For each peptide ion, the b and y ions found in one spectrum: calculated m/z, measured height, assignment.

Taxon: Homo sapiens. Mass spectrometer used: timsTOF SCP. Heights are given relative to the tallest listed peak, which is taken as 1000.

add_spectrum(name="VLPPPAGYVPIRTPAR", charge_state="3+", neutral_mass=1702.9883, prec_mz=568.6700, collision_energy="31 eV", msms={310.21: (391, "b3"), 343.21: (234, "y3"), 444.26: (353, "y4"), 536.82: (556, "y9^2+"), 565.33: (375, "y10^2+"), 575.36: (318, "b6"), 600.85: (594, "y11^2+"), 649.37: (372, "y12^2+"), 681.40: (34, "b13^2+"), 697.90: (398, "y13^2+"), 746.43: (1000, "y14^2+"), 802.97: (349, "y15^2+"), 810.49: (169, "y7")})

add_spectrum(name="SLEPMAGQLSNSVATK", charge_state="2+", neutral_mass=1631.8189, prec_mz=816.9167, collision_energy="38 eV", msms={248.16: (447, "y2"), 319.20: (398, "y3"), 330.17: (252, "b3"), 418.27: (487, "y4"), 427.22: (558, "b4"), 505.30: (540, "y5"), 558.26: (363, "b5"), 619.34: (465, "y6"), 629.30: (416, "b6"), 706.37: (1000, "y7"), 814.38: (221, "b8"), 819.46: (469, "y8"), 927.46: (137, "b9"), 947.52: (279, "y9"), 1004.54: (350, "y10"), 1075.57: (451, "y11"), 1206.61: (239, "y12"), 1303.67: (230, "y13"), 1385.67: (40, "b14")})

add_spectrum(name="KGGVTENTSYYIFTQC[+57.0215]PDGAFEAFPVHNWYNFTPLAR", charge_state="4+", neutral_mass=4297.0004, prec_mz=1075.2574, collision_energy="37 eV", msms={600.78: (434, "b11^2+"), 657.32: (710, "b12^2+"), 730.86: (79, "b13^2+"), 781.38: (1000, "b14^2+"), 845.41: (250, "b15^2+"), 874.43: (526, "b9"), 925.42: (816, "b16^2+"), 981.52: (329, "y8"), 1037.49: (684, "b10"), 1055.02: (605, "y17^2+"), 1225.09: (875, "y21^2+"), 1305.11: (401, "y22^2+"), 1460.71: (625, "b13"), 1689.81: (59, "b15")})

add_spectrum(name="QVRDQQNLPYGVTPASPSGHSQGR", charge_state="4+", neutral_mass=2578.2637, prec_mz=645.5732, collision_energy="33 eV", msms={447.23: (556, "y4"), 456.72: (1000, "y9^2+"), 591.29: (674, "y12^2+"), 641.31: (593, "y6"), 755.38: (207, "b6"), 869.42: (430, "b7"), 982.51: (311, "b8"), 983.47: (400, "y10")})

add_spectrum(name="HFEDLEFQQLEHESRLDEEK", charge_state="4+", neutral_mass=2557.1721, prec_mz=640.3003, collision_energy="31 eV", msms={276.16: (490, "y2"), 386.17: (621, "b6^2+"), 405.20: (1000, "y3"), 414.18: (856, "b3"), 438.72: (882, "y7^2+"), 520.22: (627, "y4"), 523.73: (660, "b8^2+"), 529.20: (654, "b4"), 571.78: (935, "y9^2+"), 587.76: (667, "b9^2+"), 636.30: (699, "y10^2+"), 642.29: (497, "b5"), 644.30: (647, "b10^2+"), 692.84: (876, "y11^2+"), 756.87: (497, "y12^2+"), 771.33: (771, "b6"), 789.41: (458, "y6"), 820.90: (811, "y13^2+"), 876.44: (595, "y7"), 894.43: (974, "y14^2+"), 918.40: (320, "b7"), 958.95: (281, "y15^2+"), 1005.48: (477, "y8"), 1046.46: (621, "b8"), 1174.52: (327, "b9")})

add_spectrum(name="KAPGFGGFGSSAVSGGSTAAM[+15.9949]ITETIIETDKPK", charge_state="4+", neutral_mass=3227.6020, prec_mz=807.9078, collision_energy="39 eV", msms={453.73: (589, "b10^2+"), 487.29: (368, "y4"), 497.24: (693, "b11^2+"), 501.28: (626, "b5"), 532.76: (792, "b12^2+"), 582.30: (503, "b13^2+"), 588.34: (68, "y5"), 615.32: (319, "b7"), 625.81: (736, "b14^2+"), 654.32: (669, "b15^2+"), 717.38: (368, "y6"), 762.39: (534, "b8"), 767.91: (706, "y13^2+"), 776.87: (656, "b18^2+"), 803.42: (528, "y14^2+"), 819.41: (1000, "b9"), 830.46: (350, "y7"), 838.94: (540, "y15^2+"), 889.47: (411, "y16^2+"), 906.45: (319, "b10"), 921.43: (405, "b21^2+"), 961.49: (233, "y18^2+"), 990.00: (528, "y19^2+"), 993.48: (595, "b11"), 1033.52: (620, "y20^2+"), 1044.59: (294, "y9"), 1064.52: (509, "b12"), 1118.57: (356, "y22^2+"), 1163.58: (319, "b13"), 1173.64: (294, "y10")})

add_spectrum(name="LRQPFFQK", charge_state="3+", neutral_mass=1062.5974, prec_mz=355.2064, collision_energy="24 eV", msms={270.19: (638, "b2"), 398.25: (558, "b3"), 422.24: (609, "y3"), 475.76: (1000, "y7^2+"), 495.30: (747, "b4"), 569.31: (297, "y4"), 642.37: (775, "b5"), 666.36: (427, "y5")})

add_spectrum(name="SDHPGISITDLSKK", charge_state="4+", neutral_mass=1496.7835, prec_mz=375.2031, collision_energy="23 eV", msms={275.21: (562, "y2"), 295.68: (1000, "y5^2+"), 340.13: (519, "b3"), 346.20: (875, "y6^2+"), 362.24: (375, "y3"), 446.26: (837, "y8^2+"), 475.32: (688, "y4"), 494.20: (650, "b5"), 590.35: (969, "y5"), 607.28: (213, "b6"), 691.40: (444, "y6"), 694.32: (325, "b7"), 891.51: (188, "y8")})

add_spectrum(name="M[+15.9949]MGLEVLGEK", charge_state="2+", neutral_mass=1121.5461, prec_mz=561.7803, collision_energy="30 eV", msms={333.18: (633, "y3"), 336.10: (734, "b3"), 545.33: (349, "y5"), 578.23: (798, "b5"), 674.37: (789, "y6"), 787.46: (670, "y7"), 844.48: (1000, "y8")})

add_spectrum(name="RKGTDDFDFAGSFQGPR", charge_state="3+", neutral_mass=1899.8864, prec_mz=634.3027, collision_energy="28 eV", msms={272.17: (385, "y2"), 285.20: (629, "b2"), 329.19: (478, "y3"), 337.17: (585, "b6^2+"), 342.22: (439, "b3"), 374.69: (585, "y7^2+"), 410.21: (795, "y8^2+"), 410.70: (590, "b7^2+"), 457.25: (522, "y4"), 468.21: (1000, "b8^2+"), 483.74: (766, "y9^2+"), 541.75: (893, "b9^2+"), 558.30: (356, "b5"), 577.27: (468, "b10^2+"), 604.32: (537, "y5"), 605.78: (502, "b11^2+"), 614.79: (527, "y11^2+"), 649.29: (649, "b12^2+"), 673.33: (98, "b6"), 691.35: (488, "y6"), 748.37: (785, "y7"), 786.86: (493, "b14^2+"), 819.41: (502, "y8"), 820.39: (259, "b7"), 935.42: (478, "b8"), 966.48: (390, "y9"), 1081.51: (205, "y10"), 1153.53: (166, "b10"), 1444.65: (293, "b13")})

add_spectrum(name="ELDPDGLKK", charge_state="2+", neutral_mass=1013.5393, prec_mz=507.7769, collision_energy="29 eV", msms={358.16: (977, "b3"), 445.31: (1000, "y4"), 560.34: (481, "y5"), 657.39: (558, "y6"), 772.42: (341, "y7"), 885.50: (233, "y8")})

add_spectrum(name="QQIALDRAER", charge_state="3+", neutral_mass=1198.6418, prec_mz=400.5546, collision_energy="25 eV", msms={266.15: (1000, "y4^2+"), 323.67: (876, "y5^2+"), 370.21: (414, "b3"), 375.20: (889, "y3"), 380.21: (624, "y6^2+"), 415.73: (809, "y7^2+"), 472.27: (556, "y8^2+"), 536.30: (315, "y9^2+"), 830.45: (401, "y7")})

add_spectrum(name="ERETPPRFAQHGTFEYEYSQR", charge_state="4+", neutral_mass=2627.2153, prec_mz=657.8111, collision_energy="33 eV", msms={286.15: (208, "b2"), 303.18: (347, "y2"), 341.66: (409, "y5^2+"), 390.21: (247, "y3"), 415.19: (282, "b3"), 423.19: (371, "y6^2+"), 433.73: (521, "b7^2+"), 487.71: (332, "y7^2+"), 516.24: (251, "b4"), 542.78: (359, "b9^2+"), 553.27: (629, "y4"), 606.81: (1000, "b10^2+"), 640.28: (629, "y10^2+"), 675.34: (390, "b11^2+"), 682.32: (846, "y5"), 703.85: (270, "b12^2+"), 708.81: (428, "y11^2+"), 754.37: (471, "b13^2+"), 827.91: (170, "b14^2+"), 845.38: (660, "y6"), 866.45: (448, "b7"), 892.43: (336, "b15^2+"), 959.95: (282, "y15^2+"), 973.96: (216, "b16^2+"), 974.42: (347, "y7"), 1038.48: (475, "b17^2+"), 1121.49: (247, "y8"), 1172.04: (35, "y19^2+"), 1222.54: (201, "y9"), 1279.56: (158, "y10")})